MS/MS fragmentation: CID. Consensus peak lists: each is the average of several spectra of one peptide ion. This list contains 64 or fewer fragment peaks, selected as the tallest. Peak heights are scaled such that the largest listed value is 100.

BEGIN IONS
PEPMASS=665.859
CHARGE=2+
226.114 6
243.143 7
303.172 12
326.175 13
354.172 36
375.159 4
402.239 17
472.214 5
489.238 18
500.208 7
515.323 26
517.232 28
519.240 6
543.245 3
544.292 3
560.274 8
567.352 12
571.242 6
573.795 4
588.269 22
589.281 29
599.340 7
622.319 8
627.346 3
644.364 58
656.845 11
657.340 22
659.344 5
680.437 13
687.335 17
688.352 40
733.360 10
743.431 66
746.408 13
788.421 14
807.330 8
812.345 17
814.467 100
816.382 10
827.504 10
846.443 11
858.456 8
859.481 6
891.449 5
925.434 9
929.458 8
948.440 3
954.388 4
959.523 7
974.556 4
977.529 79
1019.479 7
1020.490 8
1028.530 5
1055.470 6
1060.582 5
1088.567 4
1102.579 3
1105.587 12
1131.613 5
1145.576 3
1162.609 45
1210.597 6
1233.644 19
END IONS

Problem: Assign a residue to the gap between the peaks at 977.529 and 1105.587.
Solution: The peaks are 128.058 apart, matching glutamine (Q) with residue mass 128.059.

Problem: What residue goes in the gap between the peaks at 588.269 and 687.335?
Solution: The gap equals 99.066 and corresponds to valine (V), which has a residue mass of 99.068.

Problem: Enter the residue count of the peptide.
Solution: Length: 13 residues.

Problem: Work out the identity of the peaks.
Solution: y3 303.172; y4 402.239; y5 515.323; y6 644.364; y7 743.431; y8 814.467; y9 977.529; y10 1105.587; y11 1162.609; y12 1233.644; b3 226.114; b4 354.172; b5 517.232; b6 588.269; b7 687.335; b8 816.382; b9 929.458; b10 1028.530; y6-NH3 627.346; y9-H2O 959.523; y10-NH3 1088.567; y10-H2O^2 544.292; y11-NH3 1145.576; b5-NH3 500.208; b6-NH3 571.242; a4 326.175; a5 489.238; a6 560.274; a7 659.344; prec-H2O^2 656.845; prec-NH3^2 657.340

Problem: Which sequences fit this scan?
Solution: PAGQYAVELVAGR (near certain, 99%)